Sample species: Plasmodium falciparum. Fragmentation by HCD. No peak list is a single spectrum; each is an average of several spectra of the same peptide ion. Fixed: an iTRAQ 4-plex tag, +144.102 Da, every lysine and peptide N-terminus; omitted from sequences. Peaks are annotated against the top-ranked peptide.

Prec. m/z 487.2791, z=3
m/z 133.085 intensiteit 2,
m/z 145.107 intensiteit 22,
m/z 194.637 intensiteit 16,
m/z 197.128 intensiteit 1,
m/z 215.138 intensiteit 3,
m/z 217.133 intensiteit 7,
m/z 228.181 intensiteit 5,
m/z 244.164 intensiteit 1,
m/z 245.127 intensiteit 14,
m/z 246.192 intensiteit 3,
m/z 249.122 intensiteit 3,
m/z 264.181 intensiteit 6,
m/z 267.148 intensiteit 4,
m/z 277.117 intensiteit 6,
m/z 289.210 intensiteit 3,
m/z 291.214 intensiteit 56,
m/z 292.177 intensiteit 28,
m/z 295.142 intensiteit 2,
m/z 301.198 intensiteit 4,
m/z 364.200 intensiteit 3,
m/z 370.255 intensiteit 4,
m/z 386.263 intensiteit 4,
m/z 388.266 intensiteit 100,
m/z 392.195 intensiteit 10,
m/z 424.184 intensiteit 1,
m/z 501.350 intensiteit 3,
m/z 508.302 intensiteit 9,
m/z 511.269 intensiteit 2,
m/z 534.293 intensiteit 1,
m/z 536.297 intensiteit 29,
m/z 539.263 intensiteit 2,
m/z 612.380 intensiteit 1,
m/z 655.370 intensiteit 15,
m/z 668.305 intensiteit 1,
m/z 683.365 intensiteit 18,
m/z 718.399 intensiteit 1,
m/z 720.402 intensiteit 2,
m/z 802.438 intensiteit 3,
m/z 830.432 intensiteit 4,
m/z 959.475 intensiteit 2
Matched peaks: 291.214 (y1) | 388.266 (y2) | 194.637 (y2^2) | 501.350 (y3) | 292.177 (b1) | 536.297 (b3) | 683.365 (b4) | 830.432 (b5) | 959.475 (b6) | 370.255 (y2-18) | 612.380 (y4-18) | 264.181 (a1) | 508.302 (a3) | 655.370 (a4) | 802.438 (a5) | 217.133 (int. PF-28) | 245.127 (int. PF) | 249.122 (int. FE-28) | 267.148 (int. FF-28) | 277.117 (int. FE) | 295.142 (int. FF) | 392.195 (int. PFF) | 424.184 (int. FFE) | 539.263 (int. PFFF) | 668.305 (int. PFFFE) | 145.107 (tag ion)
Rank 1: FPFFFEIPK
Confidence: near certain, 99%
Chemical formula: C71[13C]6H106N12[15N]2O14
Calculated mass: 1458.8155 Da
Bonds covered: 7 of 8
Order not shown by the fragments: P2-F3